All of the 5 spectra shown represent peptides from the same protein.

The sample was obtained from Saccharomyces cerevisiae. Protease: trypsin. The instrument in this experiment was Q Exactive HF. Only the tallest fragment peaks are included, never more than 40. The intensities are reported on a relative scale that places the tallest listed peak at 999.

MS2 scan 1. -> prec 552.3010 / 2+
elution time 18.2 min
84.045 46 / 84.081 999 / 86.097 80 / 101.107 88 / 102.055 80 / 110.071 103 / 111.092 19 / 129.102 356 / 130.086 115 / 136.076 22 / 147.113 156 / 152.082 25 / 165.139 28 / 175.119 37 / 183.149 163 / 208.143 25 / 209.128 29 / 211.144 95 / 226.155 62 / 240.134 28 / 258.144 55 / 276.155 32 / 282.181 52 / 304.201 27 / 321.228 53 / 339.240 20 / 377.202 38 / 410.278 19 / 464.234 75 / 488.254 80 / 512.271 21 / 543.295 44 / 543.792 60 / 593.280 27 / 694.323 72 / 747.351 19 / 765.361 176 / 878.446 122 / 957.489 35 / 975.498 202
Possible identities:
1) KPLATESTEK (0.99)
Marked peaks: immonium E-18 84.045 | immonium K-17 84.081 | immonium L/I 86.097 | a1 101.107 | immonium E 102.055 | y1-18 129.102 | y1-17 130.086 | y1 147.113 | int. PL-28 183.149 | b2-18 208.143 | b2-17 209.128 | int. PL 211.144 | b2 226.155 | y2-18 258.144 | y2 276.155 | int. PLA 282.181 | b3-18 321.228 | b3 339.240 | y3 377.202 | b4 410.278 | y4 464.234 | y9(2+) 488.254 | int. PLATE 512.271 | prec-18(2+) 543.295 | prec-17(2+) 543.792 | y5 593.280 | y6 694.323 | y7-18 747.351 | y7 765.361 | y8 878.446 | b9 957.489 | y9 975.498

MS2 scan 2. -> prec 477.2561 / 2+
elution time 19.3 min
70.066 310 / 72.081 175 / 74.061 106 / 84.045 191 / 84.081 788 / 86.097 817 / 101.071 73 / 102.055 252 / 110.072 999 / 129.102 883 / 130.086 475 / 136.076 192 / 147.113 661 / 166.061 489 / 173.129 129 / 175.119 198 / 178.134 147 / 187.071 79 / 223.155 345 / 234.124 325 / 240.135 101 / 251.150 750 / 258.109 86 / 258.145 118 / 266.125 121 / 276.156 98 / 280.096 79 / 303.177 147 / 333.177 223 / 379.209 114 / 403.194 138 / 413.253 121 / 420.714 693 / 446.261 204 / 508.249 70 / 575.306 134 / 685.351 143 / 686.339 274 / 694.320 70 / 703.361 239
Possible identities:
1) LHQELGEK (0.99)
Marked peaks: immonium E-18 84.045 | immonium K-17 84.081 | immonium L/I 86.097 | immonium Q 101.071 | immonium E 102.055 | immonium H 110.072 | y1-18 129.102 | y1-17 130.086 | y1 147.113 | int. GE 187.071 | a2 223.155 | b2 251.150 | int. QE 258.109 | y2-18 258.145 | int. HQ 266.125 | y2 276.156 | y3 333.177 | b3 379.209 | y7(2+) 420.714 | y4 446.261 | b4 508.249 | y5 575.306 | y6-18 685.351 | y6-17 686.339 | y6 703.361

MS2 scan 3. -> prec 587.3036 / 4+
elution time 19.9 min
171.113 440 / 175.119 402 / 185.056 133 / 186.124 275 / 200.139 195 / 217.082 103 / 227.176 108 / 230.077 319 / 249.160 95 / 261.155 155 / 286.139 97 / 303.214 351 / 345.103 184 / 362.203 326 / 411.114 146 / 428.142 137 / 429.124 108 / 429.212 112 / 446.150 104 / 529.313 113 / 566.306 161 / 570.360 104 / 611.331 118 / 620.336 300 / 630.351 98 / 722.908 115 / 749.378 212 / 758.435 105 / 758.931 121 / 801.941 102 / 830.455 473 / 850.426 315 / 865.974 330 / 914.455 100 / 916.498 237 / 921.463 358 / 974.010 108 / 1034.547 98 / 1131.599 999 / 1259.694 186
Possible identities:
1) AVDNDTAGSAGKKPLATESTEKR (0.99)
Marked peaks: b2 171.113 | y1 175.119 | int. GK 186.124 | int. DT 217.082 | int. DN 230.077 | b3 286.139 | y2 303.214 | int. DND 345.103 | int. DNDT 446.150 | y10(2+) 566.306 | y18(3+) 611.331 | y5 620.336 | y11(2+) 630.351 | y13(2+) 722.908 | y6 749.378 | y14(2+) 758.435 | y14(2+) isotope 758.931 | y15(2+) 801.941 | y16(2+) 830.455 | y7 850.426 | y17(2+) 865.974 | y18(2+) 916.498 | y8 921.463 | y19(2+) 974.010 | y9 1034.547 | y10 1131.599 | y11 1259.694

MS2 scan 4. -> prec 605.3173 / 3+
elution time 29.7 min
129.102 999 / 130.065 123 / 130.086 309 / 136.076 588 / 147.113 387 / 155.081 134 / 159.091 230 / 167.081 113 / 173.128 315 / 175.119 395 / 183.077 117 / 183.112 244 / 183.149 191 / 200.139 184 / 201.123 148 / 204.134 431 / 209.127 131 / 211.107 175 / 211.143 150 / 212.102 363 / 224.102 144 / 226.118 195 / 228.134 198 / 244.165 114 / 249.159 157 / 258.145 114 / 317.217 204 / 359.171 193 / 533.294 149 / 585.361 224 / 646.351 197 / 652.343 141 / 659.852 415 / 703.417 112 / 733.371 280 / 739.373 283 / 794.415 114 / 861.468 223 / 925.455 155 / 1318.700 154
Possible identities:
1) INGPNPNFVKAESEIGK (0.99)
Marked peaks: y1-18 129.102 | y1-17 130.086 | y1 147.113 | a2 200.139 | y2 204.134 | b2-17 211.107 | b2 228.134 | y5-18(2+) 258.145 | y3 317.217 | int. PNF 359.171 | y5 533.294 | y12(2+) 659.852 | y7 733.371 | y8 861.468 | y12 1318.700

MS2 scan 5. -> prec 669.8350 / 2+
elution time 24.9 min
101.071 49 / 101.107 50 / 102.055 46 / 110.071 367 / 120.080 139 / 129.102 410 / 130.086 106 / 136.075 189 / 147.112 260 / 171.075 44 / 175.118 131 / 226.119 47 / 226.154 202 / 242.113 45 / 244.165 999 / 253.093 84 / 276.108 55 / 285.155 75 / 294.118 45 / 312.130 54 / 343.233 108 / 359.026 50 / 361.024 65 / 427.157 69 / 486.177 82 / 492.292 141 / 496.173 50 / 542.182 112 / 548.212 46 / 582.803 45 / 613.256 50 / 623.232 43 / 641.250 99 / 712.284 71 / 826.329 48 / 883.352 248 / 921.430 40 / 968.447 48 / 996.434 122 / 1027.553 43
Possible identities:
1) SSHDDVANGIVPK (0.99)
Marked peaks: immonium K 101.107 | immonium H 110.071 | y1-18 129.102 | y1-17 130.086 | y1 147.112 | y2-18 226.154 | y2 244.165 | int. HD 253.093 | int. VAN 285.155 | b3-18 294.118 | b3 312.130 | y3 343.233 | b4 427.157 | b5 542.182 | y11(2+) 582.803 | a6 613.256 | b6 641.250 | b7 712.284 | b8 826.329 | b9 883.352 | b10 996.434

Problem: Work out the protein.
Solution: Increased sodium tolerance protein 2 (IST2, P38250).

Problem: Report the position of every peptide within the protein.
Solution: INGPNPNFVKAESEIGK (393-409), SSHDDVANGIVPK (590-602), LHQELGEK (643-650), AVDNDTAGSAGKKPLATESTEKR (696-718), KPLATESTEK (708-717).

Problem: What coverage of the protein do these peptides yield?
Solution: The coverage comes to 61 of 946 residues, or 6%.